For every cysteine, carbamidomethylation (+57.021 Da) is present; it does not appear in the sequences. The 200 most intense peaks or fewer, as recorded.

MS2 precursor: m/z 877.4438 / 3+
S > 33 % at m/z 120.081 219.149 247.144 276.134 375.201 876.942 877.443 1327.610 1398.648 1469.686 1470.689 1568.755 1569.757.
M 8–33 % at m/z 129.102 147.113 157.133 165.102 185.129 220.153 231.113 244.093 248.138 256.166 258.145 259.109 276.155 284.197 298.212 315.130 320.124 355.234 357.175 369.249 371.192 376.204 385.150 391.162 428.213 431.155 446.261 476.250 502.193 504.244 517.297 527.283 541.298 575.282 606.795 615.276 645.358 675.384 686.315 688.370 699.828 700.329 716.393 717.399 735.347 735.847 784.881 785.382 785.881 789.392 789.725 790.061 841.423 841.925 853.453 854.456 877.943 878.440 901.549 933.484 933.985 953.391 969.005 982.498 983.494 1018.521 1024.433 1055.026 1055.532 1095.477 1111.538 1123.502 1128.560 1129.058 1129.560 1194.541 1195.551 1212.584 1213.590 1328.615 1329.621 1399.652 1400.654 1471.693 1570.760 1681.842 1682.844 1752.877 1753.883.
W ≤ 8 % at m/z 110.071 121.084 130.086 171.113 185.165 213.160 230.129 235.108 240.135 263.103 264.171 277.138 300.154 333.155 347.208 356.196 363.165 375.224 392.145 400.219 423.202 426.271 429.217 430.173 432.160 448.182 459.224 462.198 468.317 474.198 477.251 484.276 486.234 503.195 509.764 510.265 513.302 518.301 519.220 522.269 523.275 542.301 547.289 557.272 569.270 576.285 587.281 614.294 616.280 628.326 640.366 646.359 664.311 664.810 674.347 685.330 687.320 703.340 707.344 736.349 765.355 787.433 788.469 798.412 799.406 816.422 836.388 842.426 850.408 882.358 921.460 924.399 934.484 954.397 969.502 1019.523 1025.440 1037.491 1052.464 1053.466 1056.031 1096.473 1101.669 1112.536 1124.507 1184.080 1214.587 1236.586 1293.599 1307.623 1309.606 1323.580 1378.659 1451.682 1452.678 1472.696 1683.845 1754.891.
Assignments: 147.113 is y1+; 276.155 is y2+; 375.224 is y3+; 446.261 is y4+; 517.297 is y5+; 645.358 is y6+; 716.393 is y7+; 853.453 is y8+; 982.498 is y9+; 1111.538 is y10+; 1212.584 is y11+; 606.795 is y11++; 1327.610 is y12+; 664.311 is y12++; 1398.648 is y13+; 699.828 is y13++; 1469.686 is y14+; 735.347 is y14++; 1568.755 is y15+; 784.881 is y15++; 1681.842 is y16+; 841.423 is y16++; 1752.877 is y17+; 933.484 is y18++; 969.005 is y19++; 1055.026 is y21++; 247.144 is b2+; 375.201 is b3+; 522.269 is b4+; 765.355 is b7+; 1128.560 is b22++; 129.102 is y1-H2O+; 130.086 is y1-NH3+; 258.145 is y2-H2O+; 628.326 is y6-NH3+; 1309.606 is y12-H2O+; 1451.682 is y14-H2O+; 1184.080 is y23-NH3++; 219.149 is a2+; 347.208 is a3+; 877.443 is parent+++; 157.133 is int AI-CO; 171.113 is int VA; 185.129 is int AI; 185.165 is int IV-CO; 213.160 is int IV; 244.093 is int GDA; 248.138 is int FQ-CO; 256.166 is int AIA; 276.134 is int FQ; 284.197 is int AIV; 298.212 is int IAI; 300.154 is int DAI; 320.124 is int FGD; 333.155 is int QFG; 355.234 is int AIVA; 357.175 is int GDAI; 369.249 is int AIAI; 371.192 is int DAIA; 391.162 is int FGDA; 423.202 is int FQF; 448.182 is int QFGD; 110.071 is H immonium; 120.081 is F immonium; 121.084 is F immonium iso1; 220.153 is a2+ iso1; 277.138 is int FQ iso1; 376.204 is b3+ iso1; 518.301 is y5+ iso1; 646.359 is y6+ iso1; 664.810 is y12++ iso1; 700.329 is y13++ iso1; 717.399 is y7+ iso1; 735.847 is y14++ iso1; 736.349 is y14++ iso2; 785.382 is y15++ iso1; 785.881 is y15++ iso2; 841.925 is y16++ iso1; 842.426 is y16++ iso2; 854.456 is y8+ iso1; 933.985 is y18++ iso1; 934.484 is y18++ iso2; 969.502 is y19++ iso1; 983.494 is y9+ iso1; 1055.532 is y21++ iso1; 1056.031 is y21++ iso2; 1112.536 is y10+ iso1; 1129.058 is b22++ iso1; 1129.560 is b22++ iso2; 1213.590 is y11+ iso1; 1214.587 is y11+ iso2; 1328.615 is y12+ iso1; 1329.621 is y12+ iso2; 1399.652 is y13+ iso1; 1400.654 is y13+ iso2; 1452.678 is y14-H2O+ iso1; 1470.689 is y14+ iso1; 1471.693 is y14+ iso2; 1472.696 is y14+ iso3; 1569.757 is y15+ iso1; 1570.760 is y15+ iso2; 1682.844 is y16+ iso1; 1683.845 is y16+ iso2; 1753.883 is y17+ iso1; 1754.891 is y17+ iso2
Hits:
- VFQFGDAIAIVAADTEEHAQAAVEK (confidence 99%)
Elemental formula: C117H180N30O39
Mass error: +2.7 ppm
Intensity explained: 69%
Backbone bonds with an ion: 22 of 24

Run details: Protein cleavage by trypsin. The spectra come from Orbitrap Exploris 480, and fragmentation was by HCD.